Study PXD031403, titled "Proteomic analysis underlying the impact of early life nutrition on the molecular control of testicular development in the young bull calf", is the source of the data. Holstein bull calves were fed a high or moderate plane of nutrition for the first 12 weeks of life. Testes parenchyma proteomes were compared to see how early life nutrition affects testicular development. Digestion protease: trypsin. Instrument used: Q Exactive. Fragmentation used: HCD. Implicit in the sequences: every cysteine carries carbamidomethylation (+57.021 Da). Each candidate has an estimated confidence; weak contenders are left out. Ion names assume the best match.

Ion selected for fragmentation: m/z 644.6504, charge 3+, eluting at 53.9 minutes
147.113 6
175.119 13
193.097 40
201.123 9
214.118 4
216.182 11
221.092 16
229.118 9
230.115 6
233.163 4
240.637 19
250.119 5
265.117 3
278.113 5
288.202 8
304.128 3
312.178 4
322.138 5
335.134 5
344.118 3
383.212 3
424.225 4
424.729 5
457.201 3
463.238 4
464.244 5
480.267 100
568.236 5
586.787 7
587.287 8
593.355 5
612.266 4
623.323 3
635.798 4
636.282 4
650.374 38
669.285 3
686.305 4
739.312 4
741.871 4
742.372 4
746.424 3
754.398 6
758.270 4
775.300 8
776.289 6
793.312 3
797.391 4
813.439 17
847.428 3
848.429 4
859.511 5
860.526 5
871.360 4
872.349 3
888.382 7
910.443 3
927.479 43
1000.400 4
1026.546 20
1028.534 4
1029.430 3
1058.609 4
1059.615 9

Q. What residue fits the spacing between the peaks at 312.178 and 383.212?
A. It works out to 71.034, which fits alanine (A) (residue mass 71.037).

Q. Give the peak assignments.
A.
* 175.12 = y1 +R
* 312.18 = y2 +H
* 383.21 = y3 +A
* 480.27 = y4 +P
* 240.64 = y4^2
* 593.36 = y5 +I
* 650.37 = y6 +G
* 813.44 = y7 +Y
* 927.48 = y8 +N
* 464.24 = y8^2
* 1026.55 = y9 +V
* 741.87 = y13^2
* 221.09 = b2 +GY
* 322.14 = b3 +T
* 793.31 = b7
* 463.24 = y4-NH3
* 797.39 = y14-NH3^2
* 847.43 = y15-H2O^2
* 304.13 = b3-H2O
* 775.30 = b7-H2O
* 776.29 = b7-NH3
* 888.38 = b8-H2O
* 193.10 = a2
* 214.12 = internal VN
* 230.12 = internal TQ
* 250.12 = internal NY-CO
* 265.12 = internal YT
* 278.11 = internal NY
* 335.13 = internal NYG
* 344.12 = internal DNN
* 457.20 = internal DNNI
* 742.37 = y13^2 iso1

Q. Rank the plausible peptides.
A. GYTQDNNIVNYGIPAHR, probability 99%